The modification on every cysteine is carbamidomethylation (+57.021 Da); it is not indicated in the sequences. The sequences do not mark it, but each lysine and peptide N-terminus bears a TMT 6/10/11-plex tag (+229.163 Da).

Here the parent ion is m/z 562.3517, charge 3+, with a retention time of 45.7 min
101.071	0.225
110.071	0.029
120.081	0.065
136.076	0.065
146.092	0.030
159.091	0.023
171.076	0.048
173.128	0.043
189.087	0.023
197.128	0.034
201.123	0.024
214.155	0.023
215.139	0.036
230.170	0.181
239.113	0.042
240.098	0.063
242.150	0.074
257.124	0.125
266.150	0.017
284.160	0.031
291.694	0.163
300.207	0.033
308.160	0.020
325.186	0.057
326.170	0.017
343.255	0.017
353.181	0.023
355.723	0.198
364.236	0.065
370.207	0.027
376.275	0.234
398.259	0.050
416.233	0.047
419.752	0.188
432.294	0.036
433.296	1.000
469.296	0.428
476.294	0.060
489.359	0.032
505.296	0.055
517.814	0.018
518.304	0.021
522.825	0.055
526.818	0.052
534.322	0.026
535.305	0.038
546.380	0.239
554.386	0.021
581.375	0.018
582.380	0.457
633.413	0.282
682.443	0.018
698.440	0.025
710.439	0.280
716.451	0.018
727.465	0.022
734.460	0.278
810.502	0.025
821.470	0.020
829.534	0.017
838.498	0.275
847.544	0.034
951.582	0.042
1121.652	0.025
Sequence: PAAIQQLTSLGK [99%]
Modified residues: only the fixed ones
Formula: C70[13C]8H135N17[15N]2O21
Calculated mass: 1684.0289 Da
Mass error: +2.6 ppm
Share of listed intensity explained: 74%
Bond coverage: 10 of 11
Source protein: Signal recognition particle protein (ffh, A0A6P1ZKA0)
Location: 142-153
Taxon: Oceanidesulfovibrio marinus
Order not shown by the fragments: P1-A2
Assignments: 376.275 -> y1 | 433.296 -> y2 | 546.380 -> y3 | 633.413 -> y4 | 734.460 -> y5 | 847.544 -> y6 | 398.259 -> b2 | 469.296 -> b3 | 582.380 -> b4 | 710.439 -> b5 | 838.498 -> b6 | 951.582 -> b7 | 716.451 -> y5-H2O | 829.534 -> y6-H2O | 821.470 -> b6-NH3 | 1121.652 -> b9-H2O | 554.386 -> a4 | 682.443 -> a5 | 810.502 -> a6 | 171.076 -> internal TS-H2O | 173.128 -> internal SL-CO | 189.087 -> internal TS | 197.128 -> internal LT-H2O | 201.123 -> internal SL | 214.155 -> internal IQ-CO | 215.139 -> internal LT | 242.150 -> internal IQ | 257.124 -> internal QQ | 370.207 -> internal IQQ | 101.071 -> imm. Q | 230.170 -> cleaved tag

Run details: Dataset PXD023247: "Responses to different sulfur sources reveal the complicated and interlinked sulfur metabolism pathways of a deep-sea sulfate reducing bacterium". Source species: Oceanidesulfovibrio marinus. Recorded for this sample: run type: fraction series; strain: CS1; material: cells. Enzyme: trypsin. Spectra were acquired by HCD fragmentation; the instrument was Q Exactive Plus.